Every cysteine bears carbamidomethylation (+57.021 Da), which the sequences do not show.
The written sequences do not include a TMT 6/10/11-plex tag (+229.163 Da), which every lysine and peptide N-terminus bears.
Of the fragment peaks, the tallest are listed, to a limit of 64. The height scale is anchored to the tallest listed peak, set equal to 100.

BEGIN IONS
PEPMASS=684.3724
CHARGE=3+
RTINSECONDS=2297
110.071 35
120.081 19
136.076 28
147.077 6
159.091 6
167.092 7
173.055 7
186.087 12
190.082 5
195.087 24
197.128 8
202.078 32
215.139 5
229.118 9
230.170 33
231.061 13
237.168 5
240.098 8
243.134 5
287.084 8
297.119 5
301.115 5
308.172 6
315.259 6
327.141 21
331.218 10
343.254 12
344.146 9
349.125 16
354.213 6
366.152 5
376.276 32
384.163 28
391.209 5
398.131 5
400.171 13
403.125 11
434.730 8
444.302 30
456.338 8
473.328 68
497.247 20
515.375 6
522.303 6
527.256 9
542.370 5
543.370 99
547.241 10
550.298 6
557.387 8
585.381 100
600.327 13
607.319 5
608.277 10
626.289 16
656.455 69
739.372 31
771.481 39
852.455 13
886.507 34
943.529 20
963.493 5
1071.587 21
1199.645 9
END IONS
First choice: TLVIDDGQQILEIGHGN, confident
PTMs: only the fixed ones
Formula: C86[13C]4H148N23[15N]O30
Theoretical neutral mass: 2050.0898 Da
Termini: one end was not made by the enzyme
Order taken from the database: G16-N17
Matched peaks:
190.082 → y2
327.141 → y3
384.163 → y4
497.247 → y5
626.289 → y6
739.372 → y7
852.455 → y8
331.218 → b1
444.302 → b2
543.370 → b3
656.455 → b4
771.481 → b5
886.507 → b6
943.529 → b7
1071.587 → b8
1199.645 → b9
173.055 → y2-NH3
366.152 → y4-H2O
608.277 → y6-H2O
963.493 → y9-NH3
515.375 → a3
167.092 → int. GH-CO
186.087 → int. GQ
195.087 → int. GH
215.139 → int. LE-CO
229.118 → int. ID
231.061 → int. DD
243.134 → int. LE
301.115 → int. DGQ
308.172 → int. IGH
344.146 → int. IDD
110.071 → Imm-H
230.170 → whole tag

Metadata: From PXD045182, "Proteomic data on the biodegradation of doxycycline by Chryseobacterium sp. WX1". Sample origin: Chryseobacterium sp. P567. Conditions of this sample: strain: WX1; material: cells; time: 24 h; medium: doxycycline degradation medium. The proteins were cleaved with trypsin. The spectra come from Orbitrap Exploris 480, and fragmentation was by HCD.